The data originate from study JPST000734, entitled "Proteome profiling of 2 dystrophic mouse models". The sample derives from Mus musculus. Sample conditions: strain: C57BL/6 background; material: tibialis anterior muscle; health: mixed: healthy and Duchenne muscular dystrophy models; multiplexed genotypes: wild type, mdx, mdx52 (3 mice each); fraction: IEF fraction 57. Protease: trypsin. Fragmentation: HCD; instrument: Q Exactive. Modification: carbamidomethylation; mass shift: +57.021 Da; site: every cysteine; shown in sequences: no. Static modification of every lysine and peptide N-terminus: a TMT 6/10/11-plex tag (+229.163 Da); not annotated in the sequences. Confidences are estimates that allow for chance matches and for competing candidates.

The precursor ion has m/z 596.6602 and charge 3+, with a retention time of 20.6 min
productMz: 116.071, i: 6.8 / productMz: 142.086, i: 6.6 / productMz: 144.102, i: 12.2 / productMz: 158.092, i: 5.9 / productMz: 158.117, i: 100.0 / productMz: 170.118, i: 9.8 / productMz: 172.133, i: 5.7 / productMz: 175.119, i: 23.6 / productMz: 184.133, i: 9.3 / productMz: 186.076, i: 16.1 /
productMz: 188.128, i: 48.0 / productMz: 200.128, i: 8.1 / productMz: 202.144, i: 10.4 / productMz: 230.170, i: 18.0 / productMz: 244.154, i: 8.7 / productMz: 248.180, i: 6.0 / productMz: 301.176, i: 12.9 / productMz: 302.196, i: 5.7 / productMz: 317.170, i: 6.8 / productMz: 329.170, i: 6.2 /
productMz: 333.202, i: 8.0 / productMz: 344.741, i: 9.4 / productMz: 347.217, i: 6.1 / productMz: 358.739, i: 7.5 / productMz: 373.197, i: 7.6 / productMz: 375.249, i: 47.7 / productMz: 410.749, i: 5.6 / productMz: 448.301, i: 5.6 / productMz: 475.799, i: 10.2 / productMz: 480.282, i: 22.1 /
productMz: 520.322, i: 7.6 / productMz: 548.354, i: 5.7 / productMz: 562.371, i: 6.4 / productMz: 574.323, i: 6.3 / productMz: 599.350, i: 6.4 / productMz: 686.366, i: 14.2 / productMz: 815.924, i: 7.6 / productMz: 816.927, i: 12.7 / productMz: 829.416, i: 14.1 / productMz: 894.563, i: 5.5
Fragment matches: y1 +R (175.119); y7 (829.416); b2 2+ +KE (358.739); b4 2+ +QD (480.282); b6 2+ +TS (574.323); b8 2+ +AH[Oxidation] (686.366); y1-NH3 (158.092); whole tag (230.170)
Proposed peptides:
#1 KEQDTSAH[Oxidation]LER (confidence 0.70)
Neutral mass: 1786.959 Da